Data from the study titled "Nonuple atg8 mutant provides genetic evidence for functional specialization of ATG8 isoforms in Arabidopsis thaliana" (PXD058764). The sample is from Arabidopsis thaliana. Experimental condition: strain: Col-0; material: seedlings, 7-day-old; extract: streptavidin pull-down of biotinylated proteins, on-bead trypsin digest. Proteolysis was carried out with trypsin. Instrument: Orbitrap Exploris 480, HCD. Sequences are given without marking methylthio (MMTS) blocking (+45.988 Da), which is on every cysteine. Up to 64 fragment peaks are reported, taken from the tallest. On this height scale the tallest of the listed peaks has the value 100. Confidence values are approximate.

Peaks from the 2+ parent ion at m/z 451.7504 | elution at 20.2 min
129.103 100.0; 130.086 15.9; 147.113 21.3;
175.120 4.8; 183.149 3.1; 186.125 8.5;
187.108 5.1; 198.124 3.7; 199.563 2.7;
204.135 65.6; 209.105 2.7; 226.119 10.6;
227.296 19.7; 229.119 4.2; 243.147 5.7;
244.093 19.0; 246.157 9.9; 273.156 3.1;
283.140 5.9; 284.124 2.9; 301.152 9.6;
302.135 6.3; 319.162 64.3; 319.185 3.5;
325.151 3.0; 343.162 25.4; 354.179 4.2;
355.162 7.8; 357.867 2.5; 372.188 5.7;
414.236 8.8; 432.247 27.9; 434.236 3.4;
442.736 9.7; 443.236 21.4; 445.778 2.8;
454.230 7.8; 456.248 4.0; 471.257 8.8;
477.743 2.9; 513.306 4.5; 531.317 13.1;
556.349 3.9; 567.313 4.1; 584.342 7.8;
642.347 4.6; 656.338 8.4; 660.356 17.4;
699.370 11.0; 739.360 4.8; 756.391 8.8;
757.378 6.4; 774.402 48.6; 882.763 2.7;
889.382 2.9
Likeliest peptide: KNEVIN[Deamidated]GK
Est. probability: 0.99
Next best: none found
PTMs: deamidation on N6
Error: -0.7 ppm
Bond coverage: 7 of 7
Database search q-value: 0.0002
Measured neutral mass: 901.486 Da
Order not shown by the fragments: none
Peak labels: {"y_1-H2O": 129.103, "y_1-NH3": 130.086, "y_1": 147.113, "y_2-H2O": 186.125, "y_2-NH3": 187.108, "y_2": 204.135, "b_2-NH3": 226.119, "int. EV": 229.119, "b_2": 243.147, "int. NE": 244.093, "y_3-H2O": 301.152, "y_3-NH3": 302.135, "y_3": 319.162, "int. NEV-H2O": 325.151, "int. NEV": 343.162, "b_3-H2O": 354.179, "b_3-NH3": 355.162, "b_3": 372.188, "y_4-H2O": 414.236, "y_4": 432.247, "precursor-NH3^2": 443.236, "b_4-NH3": 454.230, "int. NEVI": 456.248, "b_4": 471.257, "y_5": 531.317, "a_5": 556.349, "b_5-NH3": 567.313, "b_5": 584.342, "y_6-H2O": 642.347, "y_6": 660.356, "b_6": 699.370, "b_7-NH3": 739.360, "b_7": 756.391, "y_7-NH3": 757.378, "y_7": 774.402}